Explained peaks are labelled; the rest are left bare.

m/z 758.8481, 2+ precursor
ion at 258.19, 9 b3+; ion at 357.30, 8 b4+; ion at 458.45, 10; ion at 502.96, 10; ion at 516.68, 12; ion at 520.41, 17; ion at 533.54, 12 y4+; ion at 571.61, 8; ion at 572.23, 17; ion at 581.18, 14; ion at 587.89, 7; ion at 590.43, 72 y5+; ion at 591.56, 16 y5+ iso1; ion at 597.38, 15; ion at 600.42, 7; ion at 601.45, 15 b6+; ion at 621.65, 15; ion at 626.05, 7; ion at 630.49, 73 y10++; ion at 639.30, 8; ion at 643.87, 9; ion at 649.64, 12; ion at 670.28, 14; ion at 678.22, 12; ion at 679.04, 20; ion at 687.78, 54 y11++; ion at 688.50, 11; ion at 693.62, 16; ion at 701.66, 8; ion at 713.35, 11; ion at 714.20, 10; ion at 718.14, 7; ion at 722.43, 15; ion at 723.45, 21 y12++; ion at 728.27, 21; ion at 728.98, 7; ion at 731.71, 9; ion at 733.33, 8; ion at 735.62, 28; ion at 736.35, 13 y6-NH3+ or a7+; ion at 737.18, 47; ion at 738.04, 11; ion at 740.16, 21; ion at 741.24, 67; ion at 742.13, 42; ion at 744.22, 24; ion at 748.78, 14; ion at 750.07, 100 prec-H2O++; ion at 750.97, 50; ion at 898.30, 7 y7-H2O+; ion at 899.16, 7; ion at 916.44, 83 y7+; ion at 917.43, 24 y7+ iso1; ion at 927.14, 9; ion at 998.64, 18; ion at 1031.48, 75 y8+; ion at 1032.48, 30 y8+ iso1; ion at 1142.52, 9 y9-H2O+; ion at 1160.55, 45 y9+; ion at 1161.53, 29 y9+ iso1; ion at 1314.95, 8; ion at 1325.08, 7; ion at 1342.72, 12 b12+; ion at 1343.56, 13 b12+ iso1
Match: AADVEDYYGTKER (confidence 99%)
PTMs: none; Chemical formula: C65H97N17O25; Monoisotopic mass: 1515.6842 Da; Error: -1.7 ppm; Explained intensity: 51%; Taxon: Serendipita vermifera; Precursor neutral mass: 1515.682 Da; Residues whose order the peaks leave open: T10-E12

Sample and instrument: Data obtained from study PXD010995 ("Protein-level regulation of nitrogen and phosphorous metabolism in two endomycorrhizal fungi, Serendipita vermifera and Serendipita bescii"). Sample from Serendipita vermifera MAFF 305830. For digestion, trypsin was used. Fragment tolerance: 0.5 m/z.